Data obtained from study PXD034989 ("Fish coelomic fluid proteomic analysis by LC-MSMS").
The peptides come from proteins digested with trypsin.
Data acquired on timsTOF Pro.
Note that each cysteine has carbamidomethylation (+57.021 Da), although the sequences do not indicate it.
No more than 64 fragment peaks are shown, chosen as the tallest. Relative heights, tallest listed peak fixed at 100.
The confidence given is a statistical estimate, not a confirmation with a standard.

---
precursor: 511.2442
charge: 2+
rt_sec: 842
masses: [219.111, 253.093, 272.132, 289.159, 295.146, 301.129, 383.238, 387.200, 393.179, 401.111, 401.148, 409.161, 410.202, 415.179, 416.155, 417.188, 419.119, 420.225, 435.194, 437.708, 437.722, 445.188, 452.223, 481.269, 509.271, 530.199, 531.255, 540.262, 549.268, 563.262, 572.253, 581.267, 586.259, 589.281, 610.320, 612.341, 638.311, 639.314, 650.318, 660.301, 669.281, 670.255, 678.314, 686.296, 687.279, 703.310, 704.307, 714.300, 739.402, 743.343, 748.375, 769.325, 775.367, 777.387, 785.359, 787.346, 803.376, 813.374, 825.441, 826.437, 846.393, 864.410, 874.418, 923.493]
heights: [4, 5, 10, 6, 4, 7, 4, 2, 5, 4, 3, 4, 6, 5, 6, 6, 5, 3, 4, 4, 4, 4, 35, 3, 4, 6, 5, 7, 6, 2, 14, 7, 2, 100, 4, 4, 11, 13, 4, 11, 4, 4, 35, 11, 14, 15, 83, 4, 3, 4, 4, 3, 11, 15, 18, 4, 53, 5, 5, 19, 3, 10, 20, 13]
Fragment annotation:
| m/z | ion |
|---|---|
| 219.111 | b2 |
| 253.093 | internal DH |
| 272.132 | y2-NH3 |
| 289.159 | y2 |
| 295.146 | y4++ |
| 301.129 | internal HY |
| 393.179 | y6-H2O++ |
| 415.179 | b7-H2O++ |
| 416.155 | internal DHY |
| 435.194 | y3-NH3 |
| 437.708 | y7++ |
| 452.223 | y3 |
| 530.199 | internal DHYN |
| 572.253 | y4-NH3 |
| 589.281 | y4 |
| 686.296 | y5-H2O |
| 687.279 | y5-NH3 |
| 704.307 | y5 |
| 785.359 | y6-H2O |
| 803.376 | y6 |
| 874.418 | y7 |
Possible peptides: {"FAVDHYNR": "high"}
Modifications: none | Calculated mass: 1020.4777 Da | Intensity explained: 59% | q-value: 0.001 | Observed mass: 1020.474 Da | Order not shown by the fragments: N7-R8